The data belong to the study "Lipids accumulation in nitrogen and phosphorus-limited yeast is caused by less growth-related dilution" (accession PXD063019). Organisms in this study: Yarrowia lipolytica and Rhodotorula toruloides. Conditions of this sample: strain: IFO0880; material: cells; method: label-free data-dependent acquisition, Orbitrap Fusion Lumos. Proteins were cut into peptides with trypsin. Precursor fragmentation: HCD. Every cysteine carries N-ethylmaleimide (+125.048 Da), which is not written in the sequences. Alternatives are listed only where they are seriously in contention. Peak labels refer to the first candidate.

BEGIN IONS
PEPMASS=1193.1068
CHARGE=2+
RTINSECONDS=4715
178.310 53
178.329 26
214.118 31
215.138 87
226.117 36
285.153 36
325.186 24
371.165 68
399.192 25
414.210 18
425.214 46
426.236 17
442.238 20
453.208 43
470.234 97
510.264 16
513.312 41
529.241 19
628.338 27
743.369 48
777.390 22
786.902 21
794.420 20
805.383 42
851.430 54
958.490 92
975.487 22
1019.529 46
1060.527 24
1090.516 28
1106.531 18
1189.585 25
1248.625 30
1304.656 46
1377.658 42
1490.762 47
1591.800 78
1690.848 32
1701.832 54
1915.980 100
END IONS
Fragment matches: 215.138 y2+ +PV | 743.369 y6+ | 1019.529 y8+ +YI | 1304.656 y11+ +DAV | 1490.762 y13+ +SV | 1591.800 y14+ +T | 1690.848 y15+ +V | 1915.980 y17+ +PQ | 958.490 y17++ | 214.118 b2+ +VN | 285.153 b3+ +A | 399.192 b4+ +N | 470.234 b5+ +A | 794.420 b8+ +PQV | 453.208 b5-NH3+ | 777.390 b8-NH3+ | 442.238 a5+ | 226.117 internal-PQ | 325.186 internal-PQV | 371.165 internal-NANA | 414.210 internal-YIH | 426.236 internal-PQVT | 529.241 internal-HYVE
Putative peptide: VNANAPQVTSVDAVYIHYVEPV (very high)
Formula: C108H165N27O34; Theoretical neutral mass: 2384.2012 Da; Precursor mass error: -0.9 ppm; Explained intensity: 65%; Cleavages seen: 11 of 21; Peptide ends: one end was not made by the enzyme